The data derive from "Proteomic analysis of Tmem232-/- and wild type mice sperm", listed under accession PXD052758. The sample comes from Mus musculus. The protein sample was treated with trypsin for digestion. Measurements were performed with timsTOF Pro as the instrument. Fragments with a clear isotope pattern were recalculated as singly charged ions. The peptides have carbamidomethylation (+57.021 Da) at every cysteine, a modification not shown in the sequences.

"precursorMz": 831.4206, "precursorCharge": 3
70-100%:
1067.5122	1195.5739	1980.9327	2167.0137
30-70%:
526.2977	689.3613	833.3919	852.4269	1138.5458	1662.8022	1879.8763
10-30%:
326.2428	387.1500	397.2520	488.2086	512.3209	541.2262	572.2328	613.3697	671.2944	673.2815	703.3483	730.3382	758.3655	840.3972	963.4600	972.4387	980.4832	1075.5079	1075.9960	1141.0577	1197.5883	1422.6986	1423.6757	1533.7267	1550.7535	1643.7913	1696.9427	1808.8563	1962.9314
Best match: LVLWTAEEQGGIGASQYYELHK
P(correct): 0.99
PTMs: none | Chemical formula: C114H170N28O35 | Monoisotopic mass: 2491.2383 Da | Precursor error: +0.7 ppm | Protein match: Carboxypeptidase Q (Cpq, Q9WVJ3) | Residues: 328-349 | Protein's organism: Mus musculus | Measured neutral mass: 2491.240 Da
Peak assignments: b3+ 326.2428 | internal EEQ 387.1500 | y3+ 397.2520 | b4+ 512.3209 | y4+ 526.2977 | b5+ 613.3697 | y5+ 689.3613 | y13-NH3++ 703.3483 | y15++ 840.3972 | y6+ 852.4269 | y7-NH3+ 963.4600 | y7+ 980.4832 | y8+ 1067.5122 | y9+ 1138.5458 | y10+ 1195.5739 | y13+ 1422.6986 | y14-NH3+ 1533.7267 | y14+ 1550.7535 | y16+ 1808.8563 | y17+ 1879.8763 | y18-H2O+ 1962.9314 | y18+ 1980.9327 | y19+ 2167.0137